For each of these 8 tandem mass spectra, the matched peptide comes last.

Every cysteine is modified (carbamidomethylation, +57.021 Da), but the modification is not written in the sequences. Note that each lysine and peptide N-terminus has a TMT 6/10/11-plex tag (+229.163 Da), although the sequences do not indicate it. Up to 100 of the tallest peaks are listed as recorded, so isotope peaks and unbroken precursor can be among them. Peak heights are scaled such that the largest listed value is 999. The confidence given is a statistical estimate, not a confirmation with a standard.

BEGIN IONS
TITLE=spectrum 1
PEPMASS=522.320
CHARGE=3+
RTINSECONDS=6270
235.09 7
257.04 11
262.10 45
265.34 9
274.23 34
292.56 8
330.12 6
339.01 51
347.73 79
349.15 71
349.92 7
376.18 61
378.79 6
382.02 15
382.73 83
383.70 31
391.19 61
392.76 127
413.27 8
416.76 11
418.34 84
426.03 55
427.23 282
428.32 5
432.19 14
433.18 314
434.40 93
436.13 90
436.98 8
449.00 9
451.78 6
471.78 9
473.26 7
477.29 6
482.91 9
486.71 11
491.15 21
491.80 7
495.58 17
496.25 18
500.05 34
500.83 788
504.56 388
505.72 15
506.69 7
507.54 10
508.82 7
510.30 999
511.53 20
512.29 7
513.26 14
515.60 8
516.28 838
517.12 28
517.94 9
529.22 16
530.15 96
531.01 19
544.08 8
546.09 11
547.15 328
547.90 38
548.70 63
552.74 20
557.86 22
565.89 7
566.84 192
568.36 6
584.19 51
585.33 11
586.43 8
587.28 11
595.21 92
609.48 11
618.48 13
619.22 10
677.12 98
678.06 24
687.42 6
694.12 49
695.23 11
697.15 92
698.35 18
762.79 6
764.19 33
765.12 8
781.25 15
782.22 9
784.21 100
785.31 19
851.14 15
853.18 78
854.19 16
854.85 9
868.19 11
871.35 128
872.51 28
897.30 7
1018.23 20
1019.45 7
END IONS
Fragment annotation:
- y1+, 376.18
- y2+, 433.18
- y3+, 547.15
- y3++, 274.23
- y4+, 694.12
- y4++, 347.73
- y5++, 391.19
- y7++, 491.15
- b3+, 584.19
- b4+, 697.15
- b5+, 784.21
- b5++, 392.76
- b6+, 871.35
- b6++, 436.13
- b7++, 510.30
- b8++, 566.84
- b9++, 595.21
- y3-NH3+, 530.15
- y4-NH3+, 677.12
- b6-H2O++, 427.23
- b7-H2O++, 500.83
- b8-H2O++, 557.86
- precursor-H2O+++, 516.28
- y3-NH3+ 13C, 531.01
- b3+ 13C, 585.33
- y4-NH3+ 13C, 678.06
- y4+ 13C, 695.23
- b4+ 13C, 698.35
- b5+ 13C, 785.31
- b6+ 13C, 872.51
Suggested sequence: LLQISSFNGK (confident)

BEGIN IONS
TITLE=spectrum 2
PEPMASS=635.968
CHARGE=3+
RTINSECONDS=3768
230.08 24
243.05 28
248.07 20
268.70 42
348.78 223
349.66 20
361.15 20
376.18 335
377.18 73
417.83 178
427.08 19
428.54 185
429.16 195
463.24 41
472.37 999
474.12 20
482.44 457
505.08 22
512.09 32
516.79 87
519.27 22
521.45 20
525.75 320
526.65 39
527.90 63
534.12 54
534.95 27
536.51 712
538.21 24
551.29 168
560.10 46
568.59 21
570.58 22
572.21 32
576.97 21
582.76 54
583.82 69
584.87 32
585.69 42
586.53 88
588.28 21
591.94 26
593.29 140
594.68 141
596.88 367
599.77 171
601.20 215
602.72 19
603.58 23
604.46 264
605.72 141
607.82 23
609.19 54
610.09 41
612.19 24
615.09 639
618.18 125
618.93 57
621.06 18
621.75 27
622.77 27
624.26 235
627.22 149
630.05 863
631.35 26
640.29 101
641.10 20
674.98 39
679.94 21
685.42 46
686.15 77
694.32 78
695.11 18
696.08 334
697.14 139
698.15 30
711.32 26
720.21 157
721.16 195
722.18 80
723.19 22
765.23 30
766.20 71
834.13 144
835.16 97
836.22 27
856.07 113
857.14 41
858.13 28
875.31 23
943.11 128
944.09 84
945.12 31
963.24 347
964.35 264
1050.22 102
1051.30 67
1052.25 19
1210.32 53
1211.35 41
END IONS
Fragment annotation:
- y1+, 376.18
- y3+, 696.08
- y3++, 348.78
- y4+, 856.07
- y4++, 428.54
- y5+, 943.11
- y5++, 472.37
- y6++, 536.51
- y7++, 593.29
- b4+, 721.16
- b5+, 834.13
- b5++, 417.83
- b6+, 963.24
- b6++, 482.44
- b7+, 1050.22
- b7++, 525.75
- b8+, 1210.32
- b8++, 605.72
- b7-H2O++, 516.79
- b8-H2O++, 596.88
- precursor-H2O+++, 630.05
- y1+ 13C, 377.18
- y3+ 13C, 697.14
- b4+ 13C, 722.18
- b5+ 13C, 835.16
- y4+ 13C, 857.14
- y5+ 13C, 944.09
- b6+ 13C, 964.35
- b7+ 13C, 1051.30
- b8+ 13C, 1211.35
Suggested sequence: YQAELESCCCK (confident)

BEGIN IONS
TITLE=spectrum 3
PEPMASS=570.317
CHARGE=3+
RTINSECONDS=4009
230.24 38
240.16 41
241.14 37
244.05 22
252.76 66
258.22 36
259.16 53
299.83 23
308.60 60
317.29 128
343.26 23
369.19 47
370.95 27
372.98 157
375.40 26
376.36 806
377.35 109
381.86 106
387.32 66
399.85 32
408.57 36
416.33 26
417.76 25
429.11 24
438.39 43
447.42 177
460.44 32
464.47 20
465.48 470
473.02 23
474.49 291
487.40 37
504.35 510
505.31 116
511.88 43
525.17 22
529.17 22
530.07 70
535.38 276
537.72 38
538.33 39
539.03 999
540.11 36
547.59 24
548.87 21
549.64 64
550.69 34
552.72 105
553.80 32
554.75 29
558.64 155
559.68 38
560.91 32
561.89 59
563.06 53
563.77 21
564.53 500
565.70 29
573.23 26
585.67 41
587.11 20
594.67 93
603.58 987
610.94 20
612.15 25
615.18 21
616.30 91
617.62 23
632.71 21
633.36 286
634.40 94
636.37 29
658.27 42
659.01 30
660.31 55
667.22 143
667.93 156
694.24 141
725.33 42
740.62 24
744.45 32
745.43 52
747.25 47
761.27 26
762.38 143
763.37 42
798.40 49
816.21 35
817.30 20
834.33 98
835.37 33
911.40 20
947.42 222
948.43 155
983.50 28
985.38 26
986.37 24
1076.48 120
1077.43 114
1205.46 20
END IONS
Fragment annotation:
- y1+, 376.36
- y2+, 504.35
- y3+, 633.36
- y3++, 317.29
- y4+, 762.38
- y4++, 381.86
- b3+, 573.23
- b4+, 660.31
- b6+, 834.33
- b7+, 947.42
- b7++, 474.49
- b8+, 1076.48
- b8++, 539.03
- b9+, 1205.46
- b9++, 603.58
- b7-H2O++, 465.48
- y3-NH3+ or y9-H2O++, 616.30
- precursor-H2O+++, 564.53
- y1+ 13C, 377.35
- y2+ 13C, 505.31
- y3+ 13C, 634.40
- y4+ 13C, 763.37
- b6+ 13C, 835.37
- b7+ 13C, 948.43
Suggested sequence: ETLSSSLEEQK (confident)

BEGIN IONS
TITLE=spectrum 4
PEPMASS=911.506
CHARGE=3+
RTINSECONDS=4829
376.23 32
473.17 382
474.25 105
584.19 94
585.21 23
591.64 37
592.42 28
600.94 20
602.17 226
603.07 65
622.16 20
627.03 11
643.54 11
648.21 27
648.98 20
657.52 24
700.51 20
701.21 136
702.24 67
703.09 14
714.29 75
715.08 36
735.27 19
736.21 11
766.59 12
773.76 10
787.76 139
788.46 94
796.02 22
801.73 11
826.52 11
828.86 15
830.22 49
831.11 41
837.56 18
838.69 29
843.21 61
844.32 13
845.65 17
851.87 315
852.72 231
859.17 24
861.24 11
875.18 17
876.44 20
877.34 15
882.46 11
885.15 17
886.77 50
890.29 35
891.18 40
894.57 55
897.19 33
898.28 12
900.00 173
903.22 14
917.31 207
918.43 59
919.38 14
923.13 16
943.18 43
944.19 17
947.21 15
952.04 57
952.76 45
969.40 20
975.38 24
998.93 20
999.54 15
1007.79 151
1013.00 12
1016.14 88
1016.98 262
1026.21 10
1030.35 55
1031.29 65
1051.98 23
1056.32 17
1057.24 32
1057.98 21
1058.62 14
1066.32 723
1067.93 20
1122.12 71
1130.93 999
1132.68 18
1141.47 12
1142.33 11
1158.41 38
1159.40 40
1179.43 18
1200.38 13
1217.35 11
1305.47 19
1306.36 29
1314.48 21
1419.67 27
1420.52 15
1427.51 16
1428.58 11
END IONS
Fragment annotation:
- y1+, 376.23
- y2+, 473.17
- y3+, 602.17
- y4+, 701.21
- y5+, 830.22
- y6+, 917.31
- y7+, 1030.35
- y8+, 1158.41
- y10+, 1419.67
- b11++, 714.29
- b13++, 851.87
- b15++, 952.04
- b16++, 1016.98
- b17++, 1066.32
- b18++, 1130.93
- y3-H2O+, 584.19
- b10-H2O++, 648.21
- b12++ or y18+++, 787.76
- b16-H2O++ or b16-NH3++, 1007.79
- y2+ 13C, 474.25
- y3+ 13C, 603.07
- y4+ 13C, 702.24
- y6+ 13C, 918.43
- y10+ 13C, 1420.52
Suggested sequence: AALHLYSNTLNFQISEVEPK (confident)

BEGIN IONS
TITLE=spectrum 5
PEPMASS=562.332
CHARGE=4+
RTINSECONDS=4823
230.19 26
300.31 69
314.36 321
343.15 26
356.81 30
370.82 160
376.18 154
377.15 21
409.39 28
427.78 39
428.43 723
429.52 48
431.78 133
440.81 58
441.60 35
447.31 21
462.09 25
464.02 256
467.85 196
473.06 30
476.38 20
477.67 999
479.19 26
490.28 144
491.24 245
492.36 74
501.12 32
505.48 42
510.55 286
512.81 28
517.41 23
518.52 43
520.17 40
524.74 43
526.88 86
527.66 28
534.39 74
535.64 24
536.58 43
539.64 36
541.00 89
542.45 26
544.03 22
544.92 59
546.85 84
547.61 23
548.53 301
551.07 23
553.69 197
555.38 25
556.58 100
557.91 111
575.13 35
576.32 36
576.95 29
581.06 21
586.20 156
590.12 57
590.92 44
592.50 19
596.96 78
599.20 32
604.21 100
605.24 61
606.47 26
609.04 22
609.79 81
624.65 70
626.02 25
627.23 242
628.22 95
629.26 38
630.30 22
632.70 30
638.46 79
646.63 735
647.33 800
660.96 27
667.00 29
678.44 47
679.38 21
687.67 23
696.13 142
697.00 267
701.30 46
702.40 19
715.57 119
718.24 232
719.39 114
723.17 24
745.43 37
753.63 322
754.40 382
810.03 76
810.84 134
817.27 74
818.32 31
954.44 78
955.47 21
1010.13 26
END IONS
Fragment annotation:
- y1+, 376.18
- y2+, 491.24
- y3+, 604.21
- y4+, 718.24
- y9+++, 431.78
- y11++, 754.40
- y12++, 810.84
- b1+, 343.15
- b2+, 490.28
- b3+, 627.23
- b3++, 314.36
- b4++, 370.82
- b5++, 428.43
- b10++, 715.57
- b11+++, 510.55
- b12+++, 548.53
- b6++ or y6++, 477.67
- y9++ or b9++, 646.63
- precursor-H2O++++, 557.91
- y1+ 13C, 377.15
- y2+ 13C, 492.36
- b3+ 13C, 628.22
- y4+ 13C, 719.39
Suggested sequence: IFHLDVPQIHVNLDK (confident)

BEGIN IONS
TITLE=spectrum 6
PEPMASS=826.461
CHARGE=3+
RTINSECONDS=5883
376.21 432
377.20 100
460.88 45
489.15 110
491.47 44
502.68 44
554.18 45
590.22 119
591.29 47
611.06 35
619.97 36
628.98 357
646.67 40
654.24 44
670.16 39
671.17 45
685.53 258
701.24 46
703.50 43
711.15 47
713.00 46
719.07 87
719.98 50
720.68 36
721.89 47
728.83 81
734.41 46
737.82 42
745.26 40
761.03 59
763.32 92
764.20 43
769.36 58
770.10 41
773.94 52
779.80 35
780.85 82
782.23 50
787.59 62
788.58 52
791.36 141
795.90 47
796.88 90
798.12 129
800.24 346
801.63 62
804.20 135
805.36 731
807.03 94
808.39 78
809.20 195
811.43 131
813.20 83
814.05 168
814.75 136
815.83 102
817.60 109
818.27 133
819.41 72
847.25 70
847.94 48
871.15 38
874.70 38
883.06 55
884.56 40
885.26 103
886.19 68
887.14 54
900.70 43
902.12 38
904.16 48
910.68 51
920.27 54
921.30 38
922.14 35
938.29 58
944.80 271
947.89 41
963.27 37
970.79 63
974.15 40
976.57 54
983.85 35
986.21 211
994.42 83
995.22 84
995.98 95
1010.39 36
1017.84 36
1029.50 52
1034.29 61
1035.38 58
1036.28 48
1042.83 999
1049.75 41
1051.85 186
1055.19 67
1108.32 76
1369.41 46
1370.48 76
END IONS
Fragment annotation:
- y1+, 376.21
- y2+, 489.15
- y3+, 590.22
- y4+, 719.07
- y5+, 847.25
- y8+, 1108.32
- b4+, 670.16
- b5+, 769.36
- b7+, 1029.50
- b9++, 628.98
- b10++, 685.53
- b11++, 728.83
- b15++, 944.80
- b16++, 995.22
- b17++, 1051.85
- b12-H2O++, 763.32
- b13-H2O++, 807.03
- b17-H2O++, 1042.83
- y1+ 13C, 377.20
- y3+ 13C, 591.29
- y4+ 13C, 719.98
Suggested sequence: AQLQVMENLISSSQETIK (probable)

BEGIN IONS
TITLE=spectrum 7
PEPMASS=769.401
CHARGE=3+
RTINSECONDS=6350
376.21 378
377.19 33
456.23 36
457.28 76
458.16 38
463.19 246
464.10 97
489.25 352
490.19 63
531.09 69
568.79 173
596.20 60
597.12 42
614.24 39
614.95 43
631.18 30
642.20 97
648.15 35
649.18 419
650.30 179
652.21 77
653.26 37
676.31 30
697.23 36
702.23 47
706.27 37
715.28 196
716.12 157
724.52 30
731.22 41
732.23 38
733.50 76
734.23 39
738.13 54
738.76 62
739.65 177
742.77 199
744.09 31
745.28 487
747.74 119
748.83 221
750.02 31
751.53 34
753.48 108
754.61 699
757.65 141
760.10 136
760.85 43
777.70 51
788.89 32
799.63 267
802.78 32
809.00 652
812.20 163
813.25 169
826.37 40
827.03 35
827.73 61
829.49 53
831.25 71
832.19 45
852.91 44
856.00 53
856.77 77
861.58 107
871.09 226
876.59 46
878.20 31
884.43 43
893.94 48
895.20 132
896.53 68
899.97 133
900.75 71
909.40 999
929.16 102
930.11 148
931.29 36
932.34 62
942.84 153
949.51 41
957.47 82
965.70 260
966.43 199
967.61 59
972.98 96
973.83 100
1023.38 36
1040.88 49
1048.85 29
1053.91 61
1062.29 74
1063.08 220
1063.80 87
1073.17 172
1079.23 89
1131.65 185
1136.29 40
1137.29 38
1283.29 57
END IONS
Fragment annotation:
- y1+, 376.21
- y2+, 489.25
- y13++, 895.20
- b6+, 932.34
- b8++, 568.79
- b9++, 642.20
- b13++, 909.40
- b14++, 966.43
- y1+ 13C, 377.19
Suggested sequence: CQIAETFGFQENYIK (probable)

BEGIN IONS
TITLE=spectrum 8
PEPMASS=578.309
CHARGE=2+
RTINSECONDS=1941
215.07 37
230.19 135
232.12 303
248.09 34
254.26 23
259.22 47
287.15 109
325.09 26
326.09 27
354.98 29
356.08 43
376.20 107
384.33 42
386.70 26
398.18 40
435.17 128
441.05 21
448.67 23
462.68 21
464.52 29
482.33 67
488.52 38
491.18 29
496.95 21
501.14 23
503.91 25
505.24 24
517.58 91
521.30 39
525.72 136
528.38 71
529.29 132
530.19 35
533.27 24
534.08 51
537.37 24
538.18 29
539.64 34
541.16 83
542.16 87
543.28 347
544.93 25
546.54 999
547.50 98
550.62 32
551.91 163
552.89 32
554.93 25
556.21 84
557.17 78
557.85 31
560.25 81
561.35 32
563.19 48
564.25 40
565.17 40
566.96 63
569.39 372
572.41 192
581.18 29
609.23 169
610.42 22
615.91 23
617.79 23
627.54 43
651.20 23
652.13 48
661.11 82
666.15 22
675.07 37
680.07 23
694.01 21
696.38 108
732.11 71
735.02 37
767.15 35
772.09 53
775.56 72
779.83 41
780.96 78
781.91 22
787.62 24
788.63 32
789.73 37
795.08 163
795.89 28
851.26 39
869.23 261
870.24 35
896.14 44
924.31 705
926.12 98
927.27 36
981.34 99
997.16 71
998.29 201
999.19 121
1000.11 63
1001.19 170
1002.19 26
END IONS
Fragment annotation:
- y2+, 232.12
- y8+, 869.23
- y8++, 435.17
- b1+, 287.15
- b4+, 538.18
- b5+, 609.23
- b6+, 795.08
- b7+, 924.31
- b8+, 981.34
- y8-H2O+, 851.26
- a2+, 356.08
- precursor-H2O++, 569.39
- b5+ 13C, 610.42
- b6+ 13C, 795.89
- y8+ 13C, 870.24
Suggested sequence: GPPGAWEGR (confident)

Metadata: Sample from Mus musculus. The digestion used trypsin. Fragmentation type: CID. Fragment m/z values are accurate only to about 0.5.